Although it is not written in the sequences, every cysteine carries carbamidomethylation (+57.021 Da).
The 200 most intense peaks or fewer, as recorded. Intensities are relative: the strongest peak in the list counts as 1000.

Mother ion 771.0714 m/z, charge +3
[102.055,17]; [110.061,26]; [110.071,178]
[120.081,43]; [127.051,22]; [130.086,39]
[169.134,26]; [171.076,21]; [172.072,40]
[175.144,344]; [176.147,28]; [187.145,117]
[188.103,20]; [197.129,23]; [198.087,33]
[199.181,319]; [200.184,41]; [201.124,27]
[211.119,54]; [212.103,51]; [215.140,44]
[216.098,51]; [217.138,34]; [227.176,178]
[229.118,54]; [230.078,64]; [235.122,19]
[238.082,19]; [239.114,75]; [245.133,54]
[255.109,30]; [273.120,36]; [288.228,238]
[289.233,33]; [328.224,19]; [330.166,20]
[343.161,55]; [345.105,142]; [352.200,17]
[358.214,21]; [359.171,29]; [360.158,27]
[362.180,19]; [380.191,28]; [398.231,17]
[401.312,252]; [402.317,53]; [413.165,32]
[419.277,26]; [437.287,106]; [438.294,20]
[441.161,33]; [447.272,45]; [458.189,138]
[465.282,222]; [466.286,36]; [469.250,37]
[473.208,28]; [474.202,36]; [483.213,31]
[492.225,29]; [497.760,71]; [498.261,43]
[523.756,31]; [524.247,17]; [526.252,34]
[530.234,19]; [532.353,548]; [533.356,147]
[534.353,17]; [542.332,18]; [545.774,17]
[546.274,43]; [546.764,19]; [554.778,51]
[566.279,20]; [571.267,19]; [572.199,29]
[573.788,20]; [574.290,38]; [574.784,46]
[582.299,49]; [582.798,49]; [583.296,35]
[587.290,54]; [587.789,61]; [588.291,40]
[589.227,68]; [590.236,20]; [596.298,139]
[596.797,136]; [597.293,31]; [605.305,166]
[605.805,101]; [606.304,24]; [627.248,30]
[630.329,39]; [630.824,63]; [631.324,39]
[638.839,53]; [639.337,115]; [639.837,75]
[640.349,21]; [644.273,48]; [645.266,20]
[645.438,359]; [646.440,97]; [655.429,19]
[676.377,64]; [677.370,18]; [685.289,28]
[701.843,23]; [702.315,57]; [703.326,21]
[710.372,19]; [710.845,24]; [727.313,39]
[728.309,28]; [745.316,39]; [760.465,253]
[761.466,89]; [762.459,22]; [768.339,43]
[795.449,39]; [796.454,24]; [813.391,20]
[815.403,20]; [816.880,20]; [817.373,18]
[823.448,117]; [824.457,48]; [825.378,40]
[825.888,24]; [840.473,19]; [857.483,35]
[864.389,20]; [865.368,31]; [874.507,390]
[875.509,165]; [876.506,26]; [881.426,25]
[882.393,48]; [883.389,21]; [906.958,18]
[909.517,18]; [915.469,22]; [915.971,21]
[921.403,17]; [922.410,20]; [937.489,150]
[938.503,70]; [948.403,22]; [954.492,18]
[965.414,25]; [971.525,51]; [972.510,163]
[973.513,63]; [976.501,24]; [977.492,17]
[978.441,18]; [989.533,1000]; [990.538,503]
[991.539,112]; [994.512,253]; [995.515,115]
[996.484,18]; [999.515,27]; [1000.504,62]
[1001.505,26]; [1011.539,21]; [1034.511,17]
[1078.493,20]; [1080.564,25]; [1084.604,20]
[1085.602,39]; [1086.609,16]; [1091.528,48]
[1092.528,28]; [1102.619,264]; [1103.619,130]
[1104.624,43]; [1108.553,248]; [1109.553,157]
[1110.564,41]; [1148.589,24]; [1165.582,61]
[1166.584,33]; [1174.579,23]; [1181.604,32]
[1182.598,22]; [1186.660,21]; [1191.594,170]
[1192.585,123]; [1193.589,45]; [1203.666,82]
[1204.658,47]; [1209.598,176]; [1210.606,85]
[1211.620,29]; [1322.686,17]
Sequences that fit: no reliable match

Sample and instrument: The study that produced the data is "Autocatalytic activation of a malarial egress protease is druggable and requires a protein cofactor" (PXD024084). Source species: Plasmodium falciparum 3D7. The proteins were cleaved with trypsin. Mass spectrometer: Orbitrap Fusion Lumos. Fragmentation method: HCD.